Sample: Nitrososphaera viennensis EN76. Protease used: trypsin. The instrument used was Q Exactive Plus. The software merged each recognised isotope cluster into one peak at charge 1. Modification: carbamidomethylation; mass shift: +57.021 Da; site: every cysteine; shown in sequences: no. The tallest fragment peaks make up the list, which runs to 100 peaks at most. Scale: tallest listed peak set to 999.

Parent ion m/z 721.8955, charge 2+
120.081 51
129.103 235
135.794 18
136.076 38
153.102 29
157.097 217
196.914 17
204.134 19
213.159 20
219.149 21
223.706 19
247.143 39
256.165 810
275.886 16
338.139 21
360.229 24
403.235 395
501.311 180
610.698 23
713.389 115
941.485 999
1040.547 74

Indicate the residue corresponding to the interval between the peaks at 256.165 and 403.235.
The spacing of 147.070 matches phenylalanine (F), whose residue mass is 147.068.

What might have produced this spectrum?
[Carbamyl]-IVFVPMPDKPTR (confidence 0.85); or anything else (confidence 0.15)

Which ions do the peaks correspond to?
imm F at 120.08; a(1) at 129.10; b(1) at 157.10; int. VF-CO at 219.15; int. VF at 247.14; b(2) at 256.17; b(3) at 403.24; y(4) at 501.31; y(6) at 713.39; y(8) at 941.49; y(9) at 1040.55